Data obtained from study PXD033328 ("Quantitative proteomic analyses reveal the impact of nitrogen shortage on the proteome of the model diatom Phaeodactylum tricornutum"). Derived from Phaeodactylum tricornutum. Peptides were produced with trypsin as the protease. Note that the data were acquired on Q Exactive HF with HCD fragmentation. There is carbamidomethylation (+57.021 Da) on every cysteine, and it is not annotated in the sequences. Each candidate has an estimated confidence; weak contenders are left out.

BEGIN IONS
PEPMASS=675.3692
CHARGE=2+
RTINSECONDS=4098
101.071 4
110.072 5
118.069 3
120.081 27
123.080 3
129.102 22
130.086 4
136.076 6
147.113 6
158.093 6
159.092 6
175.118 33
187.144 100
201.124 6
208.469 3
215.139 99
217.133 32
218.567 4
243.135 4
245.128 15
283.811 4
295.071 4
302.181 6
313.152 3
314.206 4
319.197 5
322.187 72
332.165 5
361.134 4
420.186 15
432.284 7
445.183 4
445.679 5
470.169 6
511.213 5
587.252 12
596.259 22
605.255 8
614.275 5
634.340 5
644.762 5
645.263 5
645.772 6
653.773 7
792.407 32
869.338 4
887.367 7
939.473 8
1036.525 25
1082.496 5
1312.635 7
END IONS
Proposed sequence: TLVPFSASDITAK (very high)
Modified residues: none | Formula: C61H100N14O20 | Calculated monoisotopic mass: 1348.7238 Da | Error: +0.0 ppm | Backbone bonds with an ion: 8 of 12 | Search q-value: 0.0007 | Order taken from the database: T1-L2, S6-A7, S8-D9, T11-A12
Fragment annotation: a2 at 187.144; b2 at 215.139; int. PF-CO at 217.133; y8 at 792.407; F immonium at 120.081; y10 at 1036.525; y1-H2O at 129.102; int. PF at 245.128; int. PFSASD at 605.255; y9 at 939.473; y4 at 432.284; y2-NH3 at 201.124; y1 at 147.113; y6 at 634.340; y3 at 319.197; y1-NH3 at 130.086; b3 at 314.206; int. SASD at 361.134